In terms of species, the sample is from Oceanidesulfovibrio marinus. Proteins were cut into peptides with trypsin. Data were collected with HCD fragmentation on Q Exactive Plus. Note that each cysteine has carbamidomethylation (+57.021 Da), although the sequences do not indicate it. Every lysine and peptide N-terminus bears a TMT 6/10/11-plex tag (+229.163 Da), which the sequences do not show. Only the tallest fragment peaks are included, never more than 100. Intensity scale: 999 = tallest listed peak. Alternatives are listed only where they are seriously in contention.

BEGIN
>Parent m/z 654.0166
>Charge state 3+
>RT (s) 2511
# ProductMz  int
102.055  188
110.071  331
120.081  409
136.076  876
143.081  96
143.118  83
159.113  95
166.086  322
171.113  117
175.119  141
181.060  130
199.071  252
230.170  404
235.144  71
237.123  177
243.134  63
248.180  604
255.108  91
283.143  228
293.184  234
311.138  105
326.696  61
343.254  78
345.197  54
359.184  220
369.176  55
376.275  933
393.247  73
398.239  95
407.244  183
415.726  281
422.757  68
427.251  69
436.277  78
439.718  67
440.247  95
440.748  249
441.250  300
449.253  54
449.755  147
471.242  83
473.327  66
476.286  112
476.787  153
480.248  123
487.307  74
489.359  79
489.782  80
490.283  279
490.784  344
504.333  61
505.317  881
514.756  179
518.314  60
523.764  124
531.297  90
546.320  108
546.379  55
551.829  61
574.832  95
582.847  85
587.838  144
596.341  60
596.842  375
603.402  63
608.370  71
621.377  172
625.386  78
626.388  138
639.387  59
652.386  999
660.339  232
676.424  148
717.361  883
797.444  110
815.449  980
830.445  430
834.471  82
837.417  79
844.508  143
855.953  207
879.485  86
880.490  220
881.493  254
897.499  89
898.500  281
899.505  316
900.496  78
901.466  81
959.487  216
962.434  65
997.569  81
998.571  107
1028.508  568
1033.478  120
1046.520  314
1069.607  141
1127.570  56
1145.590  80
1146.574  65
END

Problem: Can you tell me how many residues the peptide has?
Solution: It has 13 residues.

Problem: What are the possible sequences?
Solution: EATEGLESVYFEK
Chance of being right: 0.99

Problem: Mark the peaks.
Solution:
mz,ion
652.39,y3
815.45,y4
376.28,y1
717.36,b5
505.32,y2
136.08,imm Y
1028.51,b8-H2O
830.45,b6
120.08,imm F
230.17,intact tag
1046.52,b8
660.34,b4
283.14,internal YF-CO
959.49,b7
102.06,imm E
171.11,internal GL
797.44,y4-H2O
311.14,internal YF
531.30,b3
897.50,y5-NH3
143.12,internal GL-CO
1145.59,b9
487.31,y2-H2O
243.13,internal LE
326.70,y3^2
1127.57,b9-H2O
449.25,y5-NH3^2